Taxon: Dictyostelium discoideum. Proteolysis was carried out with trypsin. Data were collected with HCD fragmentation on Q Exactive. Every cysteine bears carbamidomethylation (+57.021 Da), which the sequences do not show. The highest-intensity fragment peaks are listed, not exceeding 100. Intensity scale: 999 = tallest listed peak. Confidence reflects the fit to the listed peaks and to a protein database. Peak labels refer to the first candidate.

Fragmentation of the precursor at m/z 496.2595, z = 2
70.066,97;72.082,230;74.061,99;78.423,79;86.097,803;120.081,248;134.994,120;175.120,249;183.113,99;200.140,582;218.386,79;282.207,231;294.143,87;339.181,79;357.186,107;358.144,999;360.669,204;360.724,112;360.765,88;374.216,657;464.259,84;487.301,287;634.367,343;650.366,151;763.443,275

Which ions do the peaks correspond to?
72.082 V immonium, 86.097 L/I immonium, 120.081 F immonium, 175.120 y1, 183.113 a2, 294.143 b3-CH4SO, 357.186 y3-NH3, 358.144 b3, 374.216 y3, 464.259 prec-CH4SO++, 487.301 y4, 634.367 y5

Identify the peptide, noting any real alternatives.
[-17.0265]-QVM[+15.9949]FIAQR - 99%

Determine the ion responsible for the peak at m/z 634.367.
m/z 634.367 = y5; the last 5 residues (FIAQR), charge 1+.